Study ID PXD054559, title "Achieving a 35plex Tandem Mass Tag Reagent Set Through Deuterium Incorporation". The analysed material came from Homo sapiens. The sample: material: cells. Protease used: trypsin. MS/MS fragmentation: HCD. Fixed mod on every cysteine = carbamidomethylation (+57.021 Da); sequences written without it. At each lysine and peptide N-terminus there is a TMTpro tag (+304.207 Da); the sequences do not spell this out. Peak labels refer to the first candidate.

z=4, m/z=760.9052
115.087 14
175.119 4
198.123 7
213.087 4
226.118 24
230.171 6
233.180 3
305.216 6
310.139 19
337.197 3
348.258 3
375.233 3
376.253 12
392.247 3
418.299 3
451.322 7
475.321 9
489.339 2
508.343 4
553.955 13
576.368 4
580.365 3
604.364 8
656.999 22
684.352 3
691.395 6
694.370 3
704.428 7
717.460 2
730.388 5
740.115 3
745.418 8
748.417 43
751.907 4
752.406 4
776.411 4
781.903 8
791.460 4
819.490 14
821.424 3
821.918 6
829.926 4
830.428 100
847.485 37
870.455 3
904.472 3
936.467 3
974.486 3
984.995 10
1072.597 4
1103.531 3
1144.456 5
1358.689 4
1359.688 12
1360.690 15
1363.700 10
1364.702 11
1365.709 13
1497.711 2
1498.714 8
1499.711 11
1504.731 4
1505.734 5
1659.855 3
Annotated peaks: 451.32 [y1 +K], 580.37 [y2 +E], 781.90 [y10(2+)], 1659.86 [y11 +P], 830.43 [y11(2+)], 553.96 [y11(3+)], 936.47 [y13(2+) +PD], 985.00 [y14(2+) +P], 657.00 [y14(3+)], 376.25 [b1 +A], 475.32 [b2 +V], 604.36 [b3 +E], 691.40 [b4 +S], 748.42 [b5 +G], 847.49 [b6 +V], 1072.60 [b8 +PQ], 821.42 [y4-17], 821.92 [y11-17(2+)], 1364.70 [b11-17], 348.26 [a1], 576.37 [a3], 819.49 [a6], 198.12 [PQ-28 internal], 213.09 [PD internal], 226.12 [PQ internal], 310.14 [PPD internal], 305.22 [cleaved tag], 1365.71 [b11-17 M+1]
Top candidate: AVESGVPQPPDPPVQRDEEEEK (0.90)
Mods: only the fixed ones
Elemental formula: C119[13C]14H212N30[15N]4O46
Monoisotopic mass: 3039.5646 Da
Explained intensity: 69%
Bonds covered: 12 of 21
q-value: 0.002
Residues whose order the peaks leave open: P7-Q8, P10-D11, P13-E20